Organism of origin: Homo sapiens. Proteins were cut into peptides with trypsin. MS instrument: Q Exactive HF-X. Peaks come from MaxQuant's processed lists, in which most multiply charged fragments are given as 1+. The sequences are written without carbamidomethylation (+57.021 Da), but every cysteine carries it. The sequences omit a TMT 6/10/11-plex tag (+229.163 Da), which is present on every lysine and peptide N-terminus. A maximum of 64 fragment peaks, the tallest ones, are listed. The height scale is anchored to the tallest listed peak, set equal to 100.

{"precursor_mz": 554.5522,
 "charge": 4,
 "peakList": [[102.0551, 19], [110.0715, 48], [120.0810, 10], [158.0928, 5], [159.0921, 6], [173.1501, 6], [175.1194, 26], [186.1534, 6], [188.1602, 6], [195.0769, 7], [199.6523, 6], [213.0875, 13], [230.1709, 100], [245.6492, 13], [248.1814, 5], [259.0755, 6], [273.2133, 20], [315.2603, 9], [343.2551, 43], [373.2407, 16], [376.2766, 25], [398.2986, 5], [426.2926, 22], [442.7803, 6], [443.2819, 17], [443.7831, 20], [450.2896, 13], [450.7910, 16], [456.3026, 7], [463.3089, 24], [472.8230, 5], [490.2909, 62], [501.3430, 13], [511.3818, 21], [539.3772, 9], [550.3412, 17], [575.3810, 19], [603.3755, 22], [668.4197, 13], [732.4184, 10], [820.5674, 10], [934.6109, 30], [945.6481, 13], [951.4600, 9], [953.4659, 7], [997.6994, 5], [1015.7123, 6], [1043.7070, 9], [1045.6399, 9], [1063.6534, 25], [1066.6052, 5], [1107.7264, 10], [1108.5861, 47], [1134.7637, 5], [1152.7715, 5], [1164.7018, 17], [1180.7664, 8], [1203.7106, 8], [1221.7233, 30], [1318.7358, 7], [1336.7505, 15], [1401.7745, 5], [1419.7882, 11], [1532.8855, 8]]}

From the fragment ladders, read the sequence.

The precursor ion (m/z 554.5522, charge 4+) has a neutral mass of 2214.180 Da.

y ladder as read from the C-terminus, with water plus a proton (19.018) as the base:
y1 376.2766: +357.2588 = K(+229.16)
y2 463.3089: +87.0323 = S
y3 820.5674: +357.2585 = K(+229.16)
y4 934.6109: +114.0435 = N
y5 1063.6534: +129.0425 = E
y6 1164.7018: +101.0484 = T
y7 1221.7233: +57.0215 = G
y8 1336.7505: +115.0272 = D
Whole peptide (MH+) minus the last y ion: 878.44 = a gap, left open

b ladder, read from the N-terminal end, beginning with a proton (1.007):
b1 343.2551: +342.2478 = L/I with the terminal +229.16
b2 490.2909: +147.0358 = M(+15.99)
b3 603.3755: +113.0846 = L/I
b4 732.4184: +129.0429 = E

Across the two ladders, b 732.4184 to the complement of y 1336.7505: 147.03 = M(+15.99)

Assigned peptide LM[Oxidation]IEM[Oxidation]DGTENKSK, theoretical mass 2214.184 Da. Caveat: nothing in these steps tells L from I.

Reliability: almost certain, 99%
Peaks accounted for:
  230.1709 cleaved tag
  490.2909 b2
  343.2551 b1
  1221.7233 y7
  934.6109 y4
  1063.6534 y5
  376.2766 y1
  463.3089 y2
  426.2926 b2-CH4SO
  603.3755 b3
  575.3810 a3
  102.0551 imm E
  1164.7018 y6
  1336.7505 y8
  668.4197 b4-CH4SO
  1419.7882 y9-CH4SO
  820.5674 y3
  732.4184 b4
  1045.6399 y5-H2O
  315.2603 a1
  539.3772 b3-CH4SO
  1203.7106 y7-H2O
  1318.7358 y8-H2O